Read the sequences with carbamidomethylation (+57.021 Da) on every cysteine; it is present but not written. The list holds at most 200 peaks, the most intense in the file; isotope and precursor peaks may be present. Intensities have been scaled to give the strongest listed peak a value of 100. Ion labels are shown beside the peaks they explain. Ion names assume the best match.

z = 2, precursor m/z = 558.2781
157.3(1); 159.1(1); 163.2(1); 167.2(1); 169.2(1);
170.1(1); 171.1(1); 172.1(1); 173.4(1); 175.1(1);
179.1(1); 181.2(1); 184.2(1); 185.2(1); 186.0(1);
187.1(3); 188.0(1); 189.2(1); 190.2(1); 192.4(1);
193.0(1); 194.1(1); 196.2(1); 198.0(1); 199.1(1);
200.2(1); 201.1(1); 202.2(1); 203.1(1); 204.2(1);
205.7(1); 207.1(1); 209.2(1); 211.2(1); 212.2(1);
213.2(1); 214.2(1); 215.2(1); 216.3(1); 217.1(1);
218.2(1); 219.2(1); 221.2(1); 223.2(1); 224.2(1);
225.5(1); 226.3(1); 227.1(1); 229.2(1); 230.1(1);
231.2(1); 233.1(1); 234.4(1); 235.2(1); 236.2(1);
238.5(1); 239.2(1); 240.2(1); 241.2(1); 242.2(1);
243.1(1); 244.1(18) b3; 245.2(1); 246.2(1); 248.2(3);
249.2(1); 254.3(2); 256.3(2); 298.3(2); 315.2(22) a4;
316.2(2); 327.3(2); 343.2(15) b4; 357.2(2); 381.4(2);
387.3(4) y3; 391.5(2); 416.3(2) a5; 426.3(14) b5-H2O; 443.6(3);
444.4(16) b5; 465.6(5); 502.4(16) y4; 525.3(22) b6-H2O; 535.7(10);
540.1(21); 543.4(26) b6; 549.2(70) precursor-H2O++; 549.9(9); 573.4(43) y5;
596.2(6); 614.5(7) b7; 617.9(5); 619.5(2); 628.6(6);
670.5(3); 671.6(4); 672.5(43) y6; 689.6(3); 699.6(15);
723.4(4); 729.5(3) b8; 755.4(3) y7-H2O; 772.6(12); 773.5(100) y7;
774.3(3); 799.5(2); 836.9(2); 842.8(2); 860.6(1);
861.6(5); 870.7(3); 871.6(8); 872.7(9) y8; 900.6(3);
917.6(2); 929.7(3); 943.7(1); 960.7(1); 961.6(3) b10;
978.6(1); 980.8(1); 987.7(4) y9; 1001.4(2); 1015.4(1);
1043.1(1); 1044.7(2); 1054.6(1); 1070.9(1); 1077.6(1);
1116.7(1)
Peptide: AGDVTVADTMK(+8.01)
Probability correct: 98%
Molecular formula: C39[13C]6H78N10[15N]2O18S
Explained intensity: 69%
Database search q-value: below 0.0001
Protein's organism: Staphylococcus aureus
Neutral mass: 1114.542 Da
Stretches of unproven order: A1-G2, T9-M10

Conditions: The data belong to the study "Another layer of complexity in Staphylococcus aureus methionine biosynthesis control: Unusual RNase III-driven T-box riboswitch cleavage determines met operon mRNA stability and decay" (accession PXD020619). The sample comes from Staphylococcus aureus subsp. aureus str. Newman. Recorded for this sample: strain: Newman; material: cells; medium: chemically defined medium without methionine; treatment: methionine addition after methionine deprivation; dose: 10 mM methionine. Digestion protease: trypsin. Fragment m/z values are accurate only to about 0.5.